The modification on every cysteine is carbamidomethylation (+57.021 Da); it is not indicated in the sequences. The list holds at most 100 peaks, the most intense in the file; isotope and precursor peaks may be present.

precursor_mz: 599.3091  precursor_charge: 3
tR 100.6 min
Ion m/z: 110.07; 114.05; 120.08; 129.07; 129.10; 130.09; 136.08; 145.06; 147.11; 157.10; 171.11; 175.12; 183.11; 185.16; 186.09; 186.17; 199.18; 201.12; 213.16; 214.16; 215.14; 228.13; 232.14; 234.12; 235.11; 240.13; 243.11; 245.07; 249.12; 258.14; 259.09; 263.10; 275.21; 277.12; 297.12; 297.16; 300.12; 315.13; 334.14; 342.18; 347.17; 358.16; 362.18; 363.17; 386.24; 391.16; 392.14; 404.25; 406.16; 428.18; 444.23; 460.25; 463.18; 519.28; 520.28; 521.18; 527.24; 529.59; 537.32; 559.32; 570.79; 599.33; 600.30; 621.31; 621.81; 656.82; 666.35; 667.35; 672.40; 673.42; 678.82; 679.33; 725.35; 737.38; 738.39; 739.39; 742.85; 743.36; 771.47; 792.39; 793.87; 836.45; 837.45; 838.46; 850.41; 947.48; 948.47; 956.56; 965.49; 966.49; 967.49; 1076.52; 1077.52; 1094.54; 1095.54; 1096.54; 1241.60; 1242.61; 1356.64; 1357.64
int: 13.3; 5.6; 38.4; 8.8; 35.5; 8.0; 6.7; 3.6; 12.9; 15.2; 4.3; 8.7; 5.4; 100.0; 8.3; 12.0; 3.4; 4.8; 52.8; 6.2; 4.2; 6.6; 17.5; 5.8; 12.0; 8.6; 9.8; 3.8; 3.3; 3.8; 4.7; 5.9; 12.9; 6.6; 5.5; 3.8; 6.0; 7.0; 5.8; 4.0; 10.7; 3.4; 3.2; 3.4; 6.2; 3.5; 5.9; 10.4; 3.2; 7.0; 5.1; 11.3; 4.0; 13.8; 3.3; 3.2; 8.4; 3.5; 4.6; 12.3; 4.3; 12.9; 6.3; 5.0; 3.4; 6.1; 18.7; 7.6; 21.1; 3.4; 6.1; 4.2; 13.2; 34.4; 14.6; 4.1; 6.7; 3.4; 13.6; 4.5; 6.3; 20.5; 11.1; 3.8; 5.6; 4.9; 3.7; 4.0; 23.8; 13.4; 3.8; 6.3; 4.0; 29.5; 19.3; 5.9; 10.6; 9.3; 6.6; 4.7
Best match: VLVGAN[+0.9840]FEEVAFDEKK
How sure: very high
PTMs: deamidation on N6 | Elemental formula: C82H126N18O27 | Monoisotopic mass: 1794.9040 Da | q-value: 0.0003 | Precursor neutral mass: 1794.905 Da | Order not shown by the fragments: V1-L2, G4-A5
Peak annotations: imm F at 120.08, int GA at 129.07, y1-H2O at 129.10, y1-NH3 at 130.09, y1 at 147.11, int VG at 157.10, int VA at 171.11, a2 at 185.16, a2 13C at 186.17, b2 at 213.16, b2 13C at 214.16, int VGA at 228.13, int N[+0.9840]F-CO at 235.11, int EK-H2O at 240.13, int FE-CO at 249.12, int EK at 258.14, int EE at 259.09, int N[+0.9840]F at 263.10, y2 at 275.21, int FE at 277.12, int AN[+0.9840]F at 334.14, int EEV at 358.16, y3-H2O at 386.24, int GAN[+0.9840]F at 391.16, int N[+0.9840]FE at 392.14, y3 at 404.25, int FEE at 406.16, y4 at 519.28, y4 13C at 520.28, y10^2 at 621.31, y10^2 13C at 621.81, y5 at 666.35, y5 13C at 667.35, y11^2 at 678.82, y11^2 13C at 679.33, y6 at 737.38, y6 13C at 738.39, y6 13C2 at 739.39, y13^2 at 742.85, y13^2 13C at 743.36, y14^2 at 792.39, y7 at 836.45, y7 13C at 837.45, y7 13C2 at 838.46, y8-H2O at 947.48, y8-NH3 at 948.47, y8 at 965.49, y8 13C at 966.49, y8 13C2 at 967.49, y9-H2O at 1076.52, y9-H2O 13C at 1077.52, y9 at 1094.54, y9 13C at 1095.54, y9 13C2 at 1096.54, y10 at 1241.60, y10 13C at 1242.61, y11 at 1356.64, y11 13C at 1357.64

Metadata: Sample source (organism): Mus musculus. The peptides result from digestion with trypsin. Data were collected with HCD fragmentation on Orbitrap Exploris 480.